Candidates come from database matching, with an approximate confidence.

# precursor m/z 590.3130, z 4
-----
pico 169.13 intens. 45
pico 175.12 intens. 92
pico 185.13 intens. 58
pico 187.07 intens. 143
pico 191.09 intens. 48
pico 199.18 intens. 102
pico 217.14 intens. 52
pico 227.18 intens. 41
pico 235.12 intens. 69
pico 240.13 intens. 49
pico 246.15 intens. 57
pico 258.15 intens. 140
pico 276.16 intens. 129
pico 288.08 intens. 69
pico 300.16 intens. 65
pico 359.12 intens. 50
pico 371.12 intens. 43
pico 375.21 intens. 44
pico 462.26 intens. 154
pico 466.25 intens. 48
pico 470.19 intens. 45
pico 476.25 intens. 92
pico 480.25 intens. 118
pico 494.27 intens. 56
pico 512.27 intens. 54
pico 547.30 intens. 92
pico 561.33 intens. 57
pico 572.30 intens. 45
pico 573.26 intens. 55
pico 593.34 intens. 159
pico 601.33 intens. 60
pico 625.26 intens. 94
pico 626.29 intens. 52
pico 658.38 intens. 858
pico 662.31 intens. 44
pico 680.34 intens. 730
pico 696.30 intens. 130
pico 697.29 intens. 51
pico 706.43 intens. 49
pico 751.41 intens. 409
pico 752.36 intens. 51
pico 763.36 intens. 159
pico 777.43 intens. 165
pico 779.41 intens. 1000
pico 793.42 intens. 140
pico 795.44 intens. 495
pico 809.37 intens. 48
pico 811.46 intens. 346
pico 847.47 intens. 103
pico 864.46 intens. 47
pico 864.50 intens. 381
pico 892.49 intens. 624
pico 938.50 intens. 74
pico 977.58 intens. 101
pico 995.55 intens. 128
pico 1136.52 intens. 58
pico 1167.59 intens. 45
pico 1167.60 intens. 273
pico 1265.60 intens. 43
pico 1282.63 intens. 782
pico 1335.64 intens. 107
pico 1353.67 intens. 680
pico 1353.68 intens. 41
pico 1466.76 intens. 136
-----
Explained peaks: 779.41 (b7), 658.38 (y6), 1282.63 (y12), 680.34 (b6), 1353.67 (y13), 892.49 (b8), 795.44 (y7), 751.41 (a7), 864.50 (a8), 1167.60 (y11), 777.43 (y7-H2O), 462.26 (y4), 187.07 (b2), 258.15 (y2-H2O), 1466.76 (y14), 276.16 (y2), 995.55 (y9), 480.25 (internal-KHDV), 199.18 (internal-IL-CO), 547.30 (b5-H2O), 288.08 (internal-N[Deamidated]GD), 300.16 (b3), 185.13 (internal-AI), 561.33 (y5), 512.27 (internal-PVSVE), 359.12 (internal-AN[Deamidated]GD), 1265.60 (y12-NH3), 227.18 (internal-IL)
Suggested sequence: DAIKHDVILAN[Deamidated]GDTVHPVSVEK
Confidence: secure
Cleavages seen: 14 of 21
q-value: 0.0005
From protein: Bifunctional IPC transferase and DIPP synthase (spsI2, A0ABY3YVY7)
Location: 98-119
Taxon: Streptomyces rimosus

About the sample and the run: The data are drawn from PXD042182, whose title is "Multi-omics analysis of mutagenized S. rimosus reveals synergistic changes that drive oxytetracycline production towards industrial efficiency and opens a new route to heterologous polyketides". The specimen is from Streptomyces rimosus subsp. rimosus. Experimental condition: material: cells. Protease for the digest: trypsin. Spectra from Q Exactive HF. Charge deconvolution was applied to those fragments whose charge was readable.